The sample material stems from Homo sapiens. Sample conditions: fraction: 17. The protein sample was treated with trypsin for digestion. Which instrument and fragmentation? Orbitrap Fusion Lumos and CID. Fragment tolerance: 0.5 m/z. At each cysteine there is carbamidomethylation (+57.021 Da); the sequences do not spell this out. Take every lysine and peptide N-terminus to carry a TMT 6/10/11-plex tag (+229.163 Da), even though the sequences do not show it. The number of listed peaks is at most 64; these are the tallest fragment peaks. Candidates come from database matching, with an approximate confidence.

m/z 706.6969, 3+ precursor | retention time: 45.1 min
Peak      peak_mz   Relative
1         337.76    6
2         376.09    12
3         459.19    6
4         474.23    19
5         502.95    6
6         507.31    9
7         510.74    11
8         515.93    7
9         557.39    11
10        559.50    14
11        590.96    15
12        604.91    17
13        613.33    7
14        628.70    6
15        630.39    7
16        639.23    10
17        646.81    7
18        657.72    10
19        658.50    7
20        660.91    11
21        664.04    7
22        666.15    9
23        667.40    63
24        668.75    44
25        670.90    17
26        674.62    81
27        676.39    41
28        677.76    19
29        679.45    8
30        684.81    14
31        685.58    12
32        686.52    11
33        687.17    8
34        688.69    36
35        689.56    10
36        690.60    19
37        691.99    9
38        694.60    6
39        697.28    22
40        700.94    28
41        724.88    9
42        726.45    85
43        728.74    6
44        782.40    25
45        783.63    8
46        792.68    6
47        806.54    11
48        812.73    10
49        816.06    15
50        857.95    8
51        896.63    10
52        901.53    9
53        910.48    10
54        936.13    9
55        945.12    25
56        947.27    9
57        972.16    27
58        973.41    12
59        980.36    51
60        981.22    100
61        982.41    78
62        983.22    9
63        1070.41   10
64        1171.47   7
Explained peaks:
b2(2+) 337.76
y1 376.09
b4(2+) 474.23
y2 507.31
b5-18(2+) 515.93
b6(2+) 604.91
y3 667.40
b7(2+) 668.75
b2 674.62
parent-18(3+) 700.94
b8(2+) 726.45
y4 782.40
b9(2+) 806.54
y10(2+) 901.53
y5 910.48
y6 1070.41
y7 1171.47
Best match: SKLCTCQDCMK (0.99)
Modifications: only the fixed ones
Formula: C78[13C]12H155N20[15N]3O26S4
Calculated mass: 2117.0710 Da
Error: -1.0 ppm
Measured neutral mass: 2117.069 Da